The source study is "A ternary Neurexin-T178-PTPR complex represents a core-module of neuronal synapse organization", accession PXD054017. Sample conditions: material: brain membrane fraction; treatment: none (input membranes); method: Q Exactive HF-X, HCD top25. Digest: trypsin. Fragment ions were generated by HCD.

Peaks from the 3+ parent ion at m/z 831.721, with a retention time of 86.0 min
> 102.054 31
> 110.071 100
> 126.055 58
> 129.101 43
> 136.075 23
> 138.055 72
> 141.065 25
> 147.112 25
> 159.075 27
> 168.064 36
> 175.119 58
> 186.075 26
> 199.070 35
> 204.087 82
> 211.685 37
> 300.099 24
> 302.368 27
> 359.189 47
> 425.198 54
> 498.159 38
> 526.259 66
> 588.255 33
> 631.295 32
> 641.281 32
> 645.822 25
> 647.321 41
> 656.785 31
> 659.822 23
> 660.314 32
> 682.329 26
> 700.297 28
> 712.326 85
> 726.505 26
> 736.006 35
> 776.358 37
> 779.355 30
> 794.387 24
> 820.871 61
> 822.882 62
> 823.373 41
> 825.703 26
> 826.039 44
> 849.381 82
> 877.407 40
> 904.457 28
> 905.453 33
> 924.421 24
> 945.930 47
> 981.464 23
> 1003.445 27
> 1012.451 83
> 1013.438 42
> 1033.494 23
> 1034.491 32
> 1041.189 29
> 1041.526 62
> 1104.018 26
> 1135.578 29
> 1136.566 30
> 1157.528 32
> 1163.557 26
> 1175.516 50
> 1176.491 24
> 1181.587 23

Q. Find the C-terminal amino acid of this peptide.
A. R = arginine.

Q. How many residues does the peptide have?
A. It has 22 residues.

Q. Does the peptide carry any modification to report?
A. No reportable modification.

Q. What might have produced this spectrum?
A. GTESLDHLAGLSHYYHADTSYR
Probability: 0.99

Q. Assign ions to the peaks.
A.
mz,ion
102.054,imm E
110.071,imm H
136.075,imm Y
141.065,b2-H2O
159.075,b2
175.119,y1
425.198,y3
526.259,y4
588.255,y9 2+
641.281,y5
656.785,y10 2+
659.822,b13 2+
660.314,b13 2+ iso1
700.297,y11 2+
712.326,y6
736.006,y19 3+
776.358,y13-H2O 2+
820.871,y14 2+
822.882,b15 2+
823.373,b15 2+ iso1
825.703,parent-H2O 3+
826.039,parent-NH3 3+
849.381,y7
877.407,y15 2+
924.421,b9
945.930,y16 2+
981.464,b10
1003.445,y17 2+
1012.451,y8
1013.438,y8 iso1
1157.528,y9-H2O
1163.557,b12-H2O
1175.516,y9
1181.587,b12